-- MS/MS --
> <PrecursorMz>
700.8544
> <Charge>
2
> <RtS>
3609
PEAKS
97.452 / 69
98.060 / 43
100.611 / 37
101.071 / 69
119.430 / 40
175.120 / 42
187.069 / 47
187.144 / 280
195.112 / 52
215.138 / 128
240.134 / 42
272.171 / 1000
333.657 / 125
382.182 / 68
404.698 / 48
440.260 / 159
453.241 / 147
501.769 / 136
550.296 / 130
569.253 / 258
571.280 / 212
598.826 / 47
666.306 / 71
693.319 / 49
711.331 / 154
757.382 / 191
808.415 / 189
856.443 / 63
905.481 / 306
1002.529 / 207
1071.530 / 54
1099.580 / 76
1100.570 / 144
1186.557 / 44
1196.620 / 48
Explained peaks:
immonium Q	101.071
y1	175.120
a2	187.144
b2	215.138
y2	272.171
y5	571.280
y7	757.382
y8	856.443
y10	1071.530
y11	1186.557
Top candidate: TLDSQVSVPSDPR, very high
Precursor mass error: -0.1 ppm | Matched intensity: 44% | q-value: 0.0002 | Order taken from the database: T1-L2, S4-Q5, S7-V8, P9-D11

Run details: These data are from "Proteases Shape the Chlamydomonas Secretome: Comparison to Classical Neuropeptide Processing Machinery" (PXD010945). Source organism: Chlamydomonas reinhardtii. Sample details: material: soluble secretome of mating gametes; extract: SDS-PAGE gel slice, tryptic digest. Digested with trypsin. Mass spectrometer: Orbitrap Fusion.